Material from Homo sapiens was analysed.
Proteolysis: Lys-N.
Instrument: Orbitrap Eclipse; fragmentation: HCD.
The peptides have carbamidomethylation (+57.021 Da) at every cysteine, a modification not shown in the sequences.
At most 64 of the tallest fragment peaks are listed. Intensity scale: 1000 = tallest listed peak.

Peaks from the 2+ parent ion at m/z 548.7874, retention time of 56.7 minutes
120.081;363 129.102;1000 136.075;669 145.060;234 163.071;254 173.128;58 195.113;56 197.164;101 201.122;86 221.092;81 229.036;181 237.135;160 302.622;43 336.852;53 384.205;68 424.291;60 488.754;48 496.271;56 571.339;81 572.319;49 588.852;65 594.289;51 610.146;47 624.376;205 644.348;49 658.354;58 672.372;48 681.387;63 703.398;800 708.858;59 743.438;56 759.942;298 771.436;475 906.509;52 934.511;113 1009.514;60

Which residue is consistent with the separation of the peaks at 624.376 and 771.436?
Gap of 147.060 observed, consistent with residue mass 147.068 for phenylalanine (F).

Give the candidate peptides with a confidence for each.
KPVVAEFYGS, probability 99%

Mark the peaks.
163.071  y2
424.291  b4
624.376  b6
771.436  b7
934.511  b8
496.271  b9²⁺
145.060  y2-H2O
906.509  a8
120.081  imm F
136.075  imm Y